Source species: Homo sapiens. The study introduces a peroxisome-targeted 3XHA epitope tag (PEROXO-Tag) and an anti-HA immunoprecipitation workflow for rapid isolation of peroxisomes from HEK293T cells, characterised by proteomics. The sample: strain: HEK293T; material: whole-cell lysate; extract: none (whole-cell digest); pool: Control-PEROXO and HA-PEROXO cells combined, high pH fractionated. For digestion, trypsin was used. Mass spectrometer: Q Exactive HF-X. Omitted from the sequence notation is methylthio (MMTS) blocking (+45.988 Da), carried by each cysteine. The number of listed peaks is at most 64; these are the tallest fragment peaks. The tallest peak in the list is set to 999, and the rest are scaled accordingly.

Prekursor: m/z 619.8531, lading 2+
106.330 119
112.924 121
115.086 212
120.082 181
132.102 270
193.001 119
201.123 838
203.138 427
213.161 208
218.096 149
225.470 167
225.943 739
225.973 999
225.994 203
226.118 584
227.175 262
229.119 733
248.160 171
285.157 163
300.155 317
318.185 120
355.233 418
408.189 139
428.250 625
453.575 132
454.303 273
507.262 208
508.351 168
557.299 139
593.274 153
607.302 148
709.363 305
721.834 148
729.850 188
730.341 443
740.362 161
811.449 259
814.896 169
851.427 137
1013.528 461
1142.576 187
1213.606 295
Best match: LLQVVEEPQAL
Match confidence: almost certain
Close rivals: none
Formula: C56H95N13O18
Calculated mass: 1237.6918 Da
Error: -0.1 ppm
Intensity explained: 22%
Protein match: Glutamate-rich WD repeat-containing protein 1 (GRWD1, Q9BQ67)
Protein positions: 183-193
Neutral mass: 1237.692 Da
Interpreted peaks:
* 132.102 = y1
* 203.138 = y2
* 428.250 = y4
* 557.299 = y5
* 227.175 = b2
* 355.233 = b3
* 454.303 = b4
* 811.449 = b7